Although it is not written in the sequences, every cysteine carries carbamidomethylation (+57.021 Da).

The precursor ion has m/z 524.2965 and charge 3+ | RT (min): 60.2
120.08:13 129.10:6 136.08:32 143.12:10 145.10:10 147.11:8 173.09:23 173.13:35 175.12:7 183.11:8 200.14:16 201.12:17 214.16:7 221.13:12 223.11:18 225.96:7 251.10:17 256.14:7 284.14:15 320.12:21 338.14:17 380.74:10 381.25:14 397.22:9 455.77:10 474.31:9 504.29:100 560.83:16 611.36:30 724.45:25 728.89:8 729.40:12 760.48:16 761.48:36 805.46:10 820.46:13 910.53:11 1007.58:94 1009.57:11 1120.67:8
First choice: ISSYLPWIHSVIR (secure)
Mods: none; Elemental formula: C75H115N19O18; Monoisotopic mass: 1569.8667 Da; Mass error: +0.6 ppm; Explained intensity: 69%; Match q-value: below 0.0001; Neutral mass: 1569.868 Da; Order not fixed by the main ion series: S3-Y4, S10-I12
Annotation:
120.08 13 ?
129.10 6 ?
136.08 32 imm(Y)
143.12 10 ?
145.10 10 ?
147.11 8 ?
173.09 23 ?
173.13 35 a2
175.12 7 y1
183.11 8 b2-H2O
200.14 16 ?
201.12 17 b2
214.16 7 ?
221.13 12 ?
223.11 18 int(SY-CO)
225.96 7 ?
251.10 17 int(SY)
256.14 7 int(PW-CO)
284.14 15 int(PW)
320.12 21 int(SSY-H2O)
338.14 17 int(SSY)
380.74 10 ?
381.25 14 ?
397.22 9 int(LPW)
455.77 10 y7++
474.31 9 y4
504.29 100 y8++
560.83 16 y9++
611.36 30 y5
724.45 25 y6
728.89 8 ?
729.40 12 y12++
760.48 16 ?
761.48 36 ?
805.46 10 ?
820.46 13 ?
910.53 11 y7
1007.58 94 y8
1009.57 11 ?
1120.67 8 y9

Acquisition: The sample analysed here came from Scophthalmus maximus. Conditions of this sample: material: liver lipid droplets; time: 48 hours post-injection; treatment: PBS injection (control). Enzyme used for proteolysis: trypsin. Instrument: Q Exactive HF, HCD.